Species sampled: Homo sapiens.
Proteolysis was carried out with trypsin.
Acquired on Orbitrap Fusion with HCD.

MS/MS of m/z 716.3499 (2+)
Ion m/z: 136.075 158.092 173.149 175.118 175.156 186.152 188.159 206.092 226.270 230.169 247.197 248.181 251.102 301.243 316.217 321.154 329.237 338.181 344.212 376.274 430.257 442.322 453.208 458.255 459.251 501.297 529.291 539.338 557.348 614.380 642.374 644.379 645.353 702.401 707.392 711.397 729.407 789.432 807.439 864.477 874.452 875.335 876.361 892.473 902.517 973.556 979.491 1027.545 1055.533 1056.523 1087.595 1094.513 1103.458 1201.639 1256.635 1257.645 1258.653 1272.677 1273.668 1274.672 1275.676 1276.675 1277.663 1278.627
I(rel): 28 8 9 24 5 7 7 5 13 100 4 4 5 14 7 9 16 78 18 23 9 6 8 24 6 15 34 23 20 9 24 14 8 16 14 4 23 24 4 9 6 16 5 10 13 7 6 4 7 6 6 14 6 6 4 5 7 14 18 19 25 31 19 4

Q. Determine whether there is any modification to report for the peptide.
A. Yes, the peptide bears a TMT 6/10/11-plex tag on the N-terminus.

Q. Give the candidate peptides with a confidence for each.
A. {"[TMT6plex]-VLDSYGDDYR": "near certain, 99%"}

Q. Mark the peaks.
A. 175.118 [y1]; 338.181 [y2]; 453.208 [y3]; 1103.458 [y9]; 329.237 [b1]; 442.322 [b2]; 557.348 [b3]; 644.379 [b4]; 807.439 [b5]; 979.491 [b7]; 1094.513 [b8]; 158.092 [y1-17]; 321.154 [y2-17]; 539.338 [b3-18]; 789.432 [b5-18]; 301.243 [a1]; 136.075 [immonium Y]; 230.169 [intact tag]

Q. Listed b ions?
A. b1, b2, b3, b4, b5, b7 and b8.